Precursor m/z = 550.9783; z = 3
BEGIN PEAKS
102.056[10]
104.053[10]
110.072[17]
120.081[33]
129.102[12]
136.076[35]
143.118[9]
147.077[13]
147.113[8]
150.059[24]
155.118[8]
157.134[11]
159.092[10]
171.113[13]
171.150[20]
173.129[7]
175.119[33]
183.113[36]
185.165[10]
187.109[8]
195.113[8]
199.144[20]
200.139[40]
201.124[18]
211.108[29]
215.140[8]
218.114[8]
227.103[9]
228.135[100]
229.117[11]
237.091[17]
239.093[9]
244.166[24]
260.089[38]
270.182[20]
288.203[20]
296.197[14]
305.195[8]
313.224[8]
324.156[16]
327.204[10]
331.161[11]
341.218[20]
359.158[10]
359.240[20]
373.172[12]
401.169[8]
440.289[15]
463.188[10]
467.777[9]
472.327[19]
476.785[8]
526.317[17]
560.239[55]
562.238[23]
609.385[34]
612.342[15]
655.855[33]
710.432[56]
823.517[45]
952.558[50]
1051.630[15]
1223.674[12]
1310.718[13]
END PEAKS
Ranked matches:
* LNISGDVELTHLAIR (secure)
Precursor error: +1.8 ppm; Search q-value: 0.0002; Measured neutral mass: 1649.913 Da
Identified fragments: y1 +R at 175.119, y2 +I at 288.203, y3 +A at 359.240, y4 +L at 472.327, y5 +H at 609.385, y5^2 at 305.195, y6 +T at 710.432, y7 +L at 823.517, y8 +E at 952.558, y8^2 at 476.785, y9 +V at 1051.630, y9^2 at 526.317, y11 +GD at 1223.674, y11^2 at 612.342, y12 +S at 1310.718, y12^2 at 655.855, b2 +LN at 228.135, b3 +I at 341.218, y8-18^2 at 467.777, b2-17 at 211.108, a2 at 200.139, a3 at 313.224, IS-28 internal at 173.129, IS-18 internal at 183.113, IS internal at 201.124, LT internal at 215.140, VE internal at 229.117, SGD internal at 260.089, SGDV internal at 359.158, ISGD internal at 373.172, GDVE internal at 401.169, imm. E at 102.056, imm. H at 110.072

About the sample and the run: For digestion, trypsin was used. The measurements were made on Q Exactive.